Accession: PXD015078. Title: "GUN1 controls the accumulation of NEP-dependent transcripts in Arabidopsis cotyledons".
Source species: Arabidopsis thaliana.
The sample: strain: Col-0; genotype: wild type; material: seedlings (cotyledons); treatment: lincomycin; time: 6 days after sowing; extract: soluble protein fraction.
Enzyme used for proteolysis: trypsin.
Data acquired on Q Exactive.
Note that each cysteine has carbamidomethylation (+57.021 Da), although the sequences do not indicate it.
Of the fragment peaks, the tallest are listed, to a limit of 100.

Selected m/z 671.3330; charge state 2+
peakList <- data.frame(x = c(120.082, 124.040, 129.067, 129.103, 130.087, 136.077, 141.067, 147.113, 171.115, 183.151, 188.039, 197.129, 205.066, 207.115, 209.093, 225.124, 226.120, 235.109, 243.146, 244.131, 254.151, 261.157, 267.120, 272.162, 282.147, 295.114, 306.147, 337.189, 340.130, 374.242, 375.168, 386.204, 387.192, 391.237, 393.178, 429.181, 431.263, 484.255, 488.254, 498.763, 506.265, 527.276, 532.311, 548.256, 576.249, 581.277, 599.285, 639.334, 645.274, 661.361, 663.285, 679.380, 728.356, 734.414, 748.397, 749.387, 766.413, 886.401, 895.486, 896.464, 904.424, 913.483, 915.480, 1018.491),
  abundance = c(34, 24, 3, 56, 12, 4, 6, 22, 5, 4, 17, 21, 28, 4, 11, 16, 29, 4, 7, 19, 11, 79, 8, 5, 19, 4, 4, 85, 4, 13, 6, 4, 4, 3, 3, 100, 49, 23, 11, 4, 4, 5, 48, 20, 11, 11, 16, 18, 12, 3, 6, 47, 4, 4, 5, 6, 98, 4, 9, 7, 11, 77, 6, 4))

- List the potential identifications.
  {"[Gln->pyro-Glu]-QIGM[Oxidation]FSFTGLNK": "99%"}

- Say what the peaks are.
  120.082 [imm(F)], 129.103 [y1-H2O], 130.087 [y1-NH3], 147.113 [y1], 171.115 [int. IG], 197.129 [a2], 205.066 [int. GM[Oxidation]], 207.115 [b2-H2O], 225.124 [b2], 235.109 [int. FS], 243.146 [y2-H2O], 244.131 [y2-NH3], 254.151 [a3], 261.157 [y2], 272.162 [int. TGL], 282.147 [b3], 295.114 [int. M[Oxidation]F], 306.147 [int. FTG], 374.242 [y3], 386.204 [int. TGLN], 393.178 [int. SFTG], 429.181 [b4], 431.263 [y4], 532.311 [y5], 548.256 [a5], 576.249 [b5], 599.285 [b6-CH4SO], 639.334 [precursor-CH4SO++], 645.274 [b6-H2O], 663.285 [b6], 679.380 [y6], 748.397 [y7-H2O], 749.387 [y7-NH3], 766.413 [y7], 896.464 [y8-NH3], 904.424 [b9-CH4SO], 913.483 [y8]

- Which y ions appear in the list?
  y1, y2, y3, y4, y5, y6, y7 and y8.

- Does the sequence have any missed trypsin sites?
  None were missed.

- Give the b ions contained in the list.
  b2, b3, b4, b5 and b6.

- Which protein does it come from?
  Aspartate aminotransferase, chloroplastic (ASP5, P46248), residues 397 to 408; it is shared, with other genes numbering 3.